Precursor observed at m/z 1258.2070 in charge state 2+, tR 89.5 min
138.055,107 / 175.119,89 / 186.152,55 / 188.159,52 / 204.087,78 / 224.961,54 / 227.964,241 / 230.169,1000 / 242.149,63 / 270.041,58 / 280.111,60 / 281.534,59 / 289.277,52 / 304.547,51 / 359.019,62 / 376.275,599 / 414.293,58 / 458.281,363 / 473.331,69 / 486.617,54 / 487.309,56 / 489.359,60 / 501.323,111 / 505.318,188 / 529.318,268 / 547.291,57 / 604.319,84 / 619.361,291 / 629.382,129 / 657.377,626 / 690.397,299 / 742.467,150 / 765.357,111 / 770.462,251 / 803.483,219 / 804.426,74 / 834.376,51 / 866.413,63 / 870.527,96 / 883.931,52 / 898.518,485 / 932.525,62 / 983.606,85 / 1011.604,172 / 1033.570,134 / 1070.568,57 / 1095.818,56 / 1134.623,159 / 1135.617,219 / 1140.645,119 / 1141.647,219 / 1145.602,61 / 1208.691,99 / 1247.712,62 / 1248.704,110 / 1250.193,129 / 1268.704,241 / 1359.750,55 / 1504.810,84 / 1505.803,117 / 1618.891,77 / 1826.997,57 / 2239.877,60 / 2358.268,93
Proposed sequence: [TMT6plex]-K[Succinyl]AQLQIEQLTTELANEK[TMT6plex], 0.90
Elemental formula: C104[13C]8H189N25[15N]2O37 | Theoretical neutral mass: 2514.3947 Da | Precursor mass error: +1.9 ppm | Intensity explained: 71% | Backbone bonds with an ion: 16 of 16 | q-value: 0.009 | Precursor neutral mass: 2514.399 Da
Matched peaks: 230.169 = whole tag | 657.377 = b3 | 376.275 = y1 | 898.518 = b5 | 458.281 = b1 | 690.397 = y4 | 619.361 = y3 | 529.318 = b2 | 770.462 = b4 | 1268.704 = b8 | 803.483 = y5 | 1135.617 = y8 isotope | 505.318 = y2 | 1011.604 = b6 | 1134.623 = y8 | 742.467 = a4 | 1033.570 = y7 | 629.382 = a3 | 1140.645 = b7 | 1505.803 = y11 isotope | 501.323 = a2 | 870.527 = a5 | 983.606 = a6 | 1504.810 = y11 | 242.149 = QL internal | 1247.712 = y9 | 932.525 = y6 | 1070.568 = b16²⁺ | 487.309 = y2-H2O

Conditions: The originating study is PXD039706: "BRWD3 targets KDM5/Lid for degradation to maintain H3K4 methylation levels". The sample was sourced from Drosophila melanogaster. Proteolysis: trypsin. The mass spectrometer used was Orbitrap Fusion, with HCD as the fragmentation method.